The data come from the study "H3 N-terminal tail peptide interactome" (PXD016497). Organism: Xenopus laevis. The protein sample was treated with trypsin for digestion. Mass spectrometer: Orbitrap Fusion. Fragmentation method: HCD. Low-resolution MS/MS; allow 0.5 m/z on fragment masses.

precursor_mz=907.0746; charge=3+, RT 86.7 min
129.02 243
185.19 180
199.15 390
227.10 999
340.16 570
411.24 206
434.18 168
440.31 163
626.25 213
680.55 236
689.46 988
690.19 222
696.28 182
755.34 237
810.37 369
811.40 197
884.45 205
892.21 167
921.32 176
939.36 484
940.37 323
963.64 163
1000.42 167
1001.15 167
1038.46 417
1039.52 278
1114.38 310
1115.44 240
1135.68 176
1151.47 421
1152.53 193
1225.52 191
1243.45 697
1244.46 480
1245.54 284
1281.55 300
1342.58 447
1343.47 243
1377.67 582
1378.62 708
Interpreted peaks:
y4: 434.18
y6: 696.28
y7: 810.37
y8: 939.36
y9: 1038.46
y10: 1151.47
y12: 1377.67
y12^2+: 689.46
b5: 440.31
b7: 626.25
b8: 755.34
b9: 884.45
b11: 1114.38
b13: 1342.58
y1-H2O: 129.02
y8-H2O: 921.32
b12-H2O: 1225.52
b12 or b23^2+: 1243.45
y7 isotope: 811.40
y8 isotope: 940.37
y9 isotope: 1039.52
b11 isotope: 1115.44
y10 isotope: 1152.53
b13 isotope: 1343.47
Peptide candidates:
* APLASGEEEDDEVPELVENFDEASK 0.98
Mass error: -0.4 ppm; Bonds covered: 12 of 24; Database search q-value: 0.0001